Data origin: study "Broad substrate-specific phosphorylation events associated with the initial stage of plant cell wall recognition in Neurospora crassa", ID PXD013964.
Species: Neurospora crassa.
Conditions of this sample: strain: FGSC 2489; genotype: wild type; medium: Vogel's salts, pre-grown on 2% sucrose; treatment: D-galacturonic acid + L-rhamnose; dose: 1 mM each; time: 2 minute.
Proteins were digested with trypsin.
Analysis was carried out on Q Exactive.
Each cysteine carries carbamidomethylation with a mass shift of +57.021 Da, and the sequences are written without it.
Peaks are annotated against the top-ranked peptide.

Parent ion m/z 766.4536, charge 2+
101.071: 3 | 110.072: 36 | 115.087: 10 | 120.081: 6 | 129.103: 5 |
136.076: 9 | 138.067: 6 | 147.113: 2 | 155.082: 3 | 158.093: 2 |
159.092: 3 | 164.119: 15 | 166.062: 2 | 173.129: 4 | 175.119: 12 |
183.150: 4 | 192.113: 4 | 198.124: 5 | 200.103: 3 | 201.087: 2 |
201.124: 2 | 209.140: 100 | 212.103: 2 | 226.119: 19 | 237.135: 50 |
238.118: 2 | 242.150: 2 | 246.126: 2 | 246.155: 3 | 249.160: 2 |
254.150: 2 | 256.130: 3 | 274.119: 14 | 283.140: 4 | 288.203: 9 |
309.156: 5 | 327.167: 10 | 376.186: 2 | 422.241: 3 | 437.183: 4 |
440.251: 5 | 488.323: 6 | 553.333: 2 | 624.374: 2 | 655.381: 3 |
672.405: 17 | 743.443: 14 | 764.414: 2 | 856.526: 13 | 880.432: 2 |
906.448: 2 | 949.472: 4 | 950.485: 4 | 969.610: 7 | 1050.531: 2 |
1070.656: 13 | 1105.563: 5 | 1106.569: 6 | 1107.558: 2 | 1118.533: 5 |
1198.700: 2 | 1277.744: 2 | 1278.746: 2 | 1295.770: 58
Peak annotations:
m/z 175.119: y1 +R
m/z 288.203: y2 +L
m/z 488.323: y4 +LS
m/z 672.405: y6 +PS
m/z 743.443: y7 +A
m/z 856.526: y8 +L
m/z 969.610: y9 +L
m/z 1070.656: y10 +T
m/z 1295.770: y12 +PQ
m/z 237.135: b2 +HV
m/z 158.093: y1-NH3
m/z 655.381: y6-NH3
m/z 1278.746: y12-NH3
m/z 422.241: b8-NH3++
m/z 209.140: a2
m/z 173.129: SL-CO internal
m/z 198.124: PQ-CO internal
m/z 201.124: SL internal
m/z 226.119: PQ internal
m/z 238.118: APS-H2O internal
m/z 256.130: APS internal
m/z 309.156: PQT-H2O internal
m/z 327.167: PQT internal
m/z 440.251: PQTL internal
m/z 553.333: PQTLL internal
m/z 624.374: PQTLLA internal
m/z 101.071: Imm-Q
m/z 110.072: Imm-H
Likeliest peptide: HVPQTLLAPSLSLR [confident, 99%]
Mods: none | Formula: C69H118N20O19 | Calculated mass: 1530.8882 Da | Share of listed intensity explained: 73% | Taxon: Neurospora crassa | Measured neutral mass: 1530.893 Da